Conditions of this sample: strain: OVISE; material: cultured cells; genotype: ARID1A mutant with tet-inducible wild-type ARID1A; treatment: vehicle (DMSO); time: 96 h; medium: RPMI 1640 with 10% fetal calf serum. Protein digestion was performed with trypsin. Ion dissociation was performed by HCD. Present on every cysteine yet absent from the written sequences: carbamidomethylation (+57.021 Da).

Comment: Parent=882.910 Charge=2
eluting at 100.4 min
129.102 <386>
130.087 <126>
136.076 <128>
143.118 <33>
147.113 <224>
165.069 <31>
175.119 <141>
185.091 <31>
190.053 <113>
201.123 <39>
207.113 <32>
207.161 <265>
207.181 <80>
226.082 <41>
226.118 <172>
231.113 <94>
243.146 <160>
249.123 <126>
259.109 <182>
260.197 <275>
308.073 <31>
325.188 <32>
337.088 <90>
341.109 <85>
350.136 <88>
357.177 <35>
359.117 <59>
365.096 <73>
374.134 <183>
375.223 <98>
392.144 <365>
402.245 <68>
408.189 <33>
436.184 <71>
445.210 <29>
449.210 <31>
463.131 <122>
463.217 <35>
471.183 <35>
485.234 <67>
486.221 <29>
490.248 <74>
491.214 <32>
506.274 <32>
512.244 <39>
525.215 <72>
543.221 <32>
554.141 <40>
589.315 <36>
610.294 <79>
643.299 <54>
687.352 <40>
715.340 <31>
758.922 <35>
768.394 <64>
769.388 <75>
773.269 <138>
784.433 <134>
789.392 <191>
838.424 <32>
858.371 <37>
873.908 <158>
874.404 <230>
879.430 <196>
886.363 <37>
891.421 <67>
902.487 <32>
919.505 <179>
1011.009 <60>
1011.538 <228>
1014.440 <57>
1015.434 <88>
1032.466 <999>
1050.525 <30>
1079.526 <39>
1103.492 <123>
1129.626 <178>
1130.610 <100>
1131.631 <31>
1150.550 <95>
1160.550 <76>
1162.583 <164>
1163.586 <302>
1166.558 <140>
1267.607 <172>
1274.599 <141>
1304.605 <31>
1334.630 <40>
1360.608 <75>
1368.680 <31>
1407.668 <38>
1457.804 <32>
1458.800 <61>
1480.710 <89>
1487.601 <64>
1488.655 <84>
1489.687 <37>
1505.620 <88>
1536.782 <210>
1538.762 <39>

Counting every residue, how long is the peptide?
15 amino acid residues.

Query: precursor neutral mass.
1763.805 Da, from (m/z − 1.00728) × 2.

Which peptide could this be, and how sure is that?
[Acetyl]-SFDVNKPGCEVDDLK - very strong

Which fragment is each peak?
* 147.113 = y1
* 260.197 = y2
* 375.223 = y3
* 490.248 = y4
* 589.315 = y5
* 1032.466 = y9
* 1160.550 = y10
* 1274.599 = y11
* 392.144 = b3
* 491.214 = b4
* 1505.620 = b13
* 129.102 = y1-H2O
* 130.087 = y1-NH3
* 1014.440 = y9-H2O
* 1015.434 = y9-NH3
* 259.109 = b2-H2O
* 374.134 = b3-H2O
* 715.340 = b6-H2O
* 1487.601 = b13-H2O
* 249.123 = a2
* 463.217 = a4
* 873.908 = precursor-H2O++
* 874.404 = precursor-NH3++
* 543.221 = PGCEV internal

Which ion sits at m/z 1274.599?
Peak at m/z 1274.599, assigned y11: the last 11 residues (NKPGCEVDDLK), charge 1+.

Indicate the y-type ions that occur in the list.
y1, y2, y3, y4, y5, y9, y10 and y11.